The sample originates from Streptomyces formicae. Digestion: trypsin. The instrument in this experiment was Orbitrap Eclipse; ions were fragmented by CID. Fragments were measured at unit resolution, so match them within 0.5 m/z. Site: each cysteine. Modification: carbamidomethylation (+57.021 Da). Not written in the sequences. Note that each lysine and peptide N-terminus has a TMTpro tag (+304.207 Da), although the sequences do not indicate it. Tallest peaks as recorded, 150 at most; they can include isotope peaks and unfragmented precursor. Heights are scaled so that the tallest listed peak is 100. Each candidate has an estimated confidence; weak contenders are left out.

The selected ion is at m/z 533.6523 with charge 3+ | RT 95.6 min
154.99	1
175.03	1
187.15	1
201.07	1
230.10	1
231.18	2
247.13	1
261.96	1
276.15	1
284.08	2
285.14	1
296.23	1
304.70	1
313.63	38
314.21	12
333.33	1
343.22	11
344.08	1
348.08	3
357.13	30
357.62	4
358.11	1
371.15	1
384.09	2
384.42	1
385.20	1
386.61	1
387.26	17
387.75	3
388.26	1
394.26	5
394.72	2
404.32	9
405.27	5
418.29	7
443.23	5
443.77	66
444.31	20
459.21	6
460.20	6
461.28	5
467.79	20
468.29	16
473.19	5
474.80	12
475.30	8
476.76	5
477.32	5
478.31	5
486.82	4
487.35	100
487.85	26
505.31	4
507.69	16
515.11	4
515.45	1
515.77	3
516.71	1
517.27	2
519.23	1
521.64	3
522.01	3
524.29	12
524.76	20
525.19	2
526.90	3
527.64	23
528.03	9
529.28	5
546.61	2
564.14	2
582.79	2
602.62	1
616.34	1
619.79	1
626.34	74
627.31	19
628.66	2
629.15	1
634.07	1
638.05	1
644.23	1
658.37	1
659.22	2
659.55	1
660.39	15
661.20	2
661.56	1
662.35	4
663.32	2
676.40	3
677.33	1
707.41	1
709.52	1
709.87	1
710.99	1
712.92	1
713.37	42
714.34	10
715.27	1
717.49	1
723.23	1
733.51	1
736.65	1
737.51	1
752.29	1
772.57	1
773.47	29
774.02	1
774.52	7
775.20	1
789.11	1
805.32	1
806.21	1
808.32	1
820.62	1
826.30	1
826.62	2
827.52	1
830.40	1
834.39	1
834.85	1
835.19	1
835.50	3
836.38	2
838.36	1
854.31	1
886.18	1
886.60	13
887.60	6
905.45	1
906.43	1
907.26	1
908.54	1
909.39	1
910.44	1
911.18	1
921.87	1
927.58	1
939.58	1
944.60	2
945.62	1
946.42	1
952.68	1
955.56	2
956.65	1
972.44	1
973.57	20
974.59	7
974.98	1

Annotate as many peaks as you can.
y3+ +PAR 343.22
y6+ +PGE 626.34
y6++ 313.63
y7+ +S 713.37
y7++ 357.13
b1+ +L 418.29
b3+ +LE 660.39
b4+ +L 773.47
b4++ 387.26
b5+ +L 886.60
b5++ 443.77
b6+ +S 973.57
b6++ 487.35
b6-H2O++ 478.31
precursor-H2O+++ 527.64
y6+ isotope 627.31
b3+ isotope 661.20
y7+ isotope 714.34
b5+ isotope 887.60
b6+ isotope 974.59

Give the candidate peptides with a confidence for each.
LLELLSPGEPAR
Posterior probability: 99%
Alternatives: nothing close

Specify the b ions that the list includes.
b1, b3, b4, b5 and b6.

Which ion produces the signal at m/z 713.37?
The ion observed at m/z 713.37 is y7+. It represents the last 7 residues (SPGEPAR), charge 1+.